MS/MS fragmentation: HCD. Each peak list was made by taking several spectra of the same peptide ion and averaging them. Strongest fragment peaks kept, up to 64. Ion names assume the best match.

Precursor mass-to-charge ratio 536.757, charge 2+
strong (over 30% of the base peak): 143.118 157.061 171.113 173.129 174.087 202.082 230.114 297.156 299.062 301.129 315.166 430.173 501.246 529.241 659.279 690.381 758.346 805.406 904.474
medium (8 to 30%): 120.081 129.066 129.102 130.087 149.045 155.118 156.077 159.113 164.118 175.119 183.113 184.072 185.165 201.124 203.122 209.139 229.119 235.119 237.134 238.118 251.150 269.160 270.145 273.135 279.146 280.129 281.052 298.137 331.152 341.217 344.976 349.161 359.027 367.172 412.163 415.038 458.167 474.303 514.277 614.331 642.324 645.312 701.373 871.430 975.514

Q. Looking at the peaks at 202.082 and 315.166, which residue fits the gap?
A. A difference of 113.084 is observed; it matches leucine or isoleucine (L/I), residue mass 113.084.

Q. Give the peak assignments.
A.
y2+ +PN	230.114
y3+ +H	367.172
y5+ +EY	659.279
y6+ +V	758.346
y7+ +I	871.430
b2+ +NS	202.082
b3+ +I	315.166
y3-H2O+	349.161
b2-H2O+	184.072
b3-H2O+	297.156
b3-NH3+	298.137
a2+	174.087
int. EYH-H2O	412.163
int. EYH	430.173
int. VEYH	529.241

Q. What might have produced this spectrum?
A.
1. NSIVEYHPN 99%